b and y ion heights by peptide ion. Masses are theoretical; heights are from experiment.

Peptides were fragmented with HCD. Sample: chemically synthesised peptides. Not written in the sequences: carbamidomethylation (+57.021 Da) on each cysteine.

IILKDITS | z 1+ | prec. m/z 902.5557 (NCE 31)
227.175:529 [b2]
340.259:180 [b3]
468.354:100 [b4]
563.304:400 [y5]
583.381:999 [b5]
676.388:240 [y6]
696.465:639 [b6]
797.513:170 [b7]

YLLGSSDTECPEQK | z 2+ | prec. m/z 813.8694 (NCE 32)
147.113:40 [y1]
275.171:140 [y2]
277.155:999 [b2]
390.239:50 [b3]
404.214:30 [y3]
447.260:30 [b4]
501.267:809 [y4]
661.297:370 [y5]
675.796:70 [y12++]
790.340:160 [y6]
891.388:290 [y7]
1006.415:220 [y8]
1093.447:320 [y9]
1180.479:260 [y10]
1237.500:809 [y11]
1350.584:400 [y12]

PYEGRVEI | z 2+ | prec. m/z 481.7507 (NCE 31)
132.102:40 [y1]
261.123:110 [b2]
302.148:10 [b5++]
390.166:30 [b3]
416.203:40 [b7++]
573.336:250 [y5]
702.378:739 [y6]
831.400:40 [b7]
865.441:999 [y7]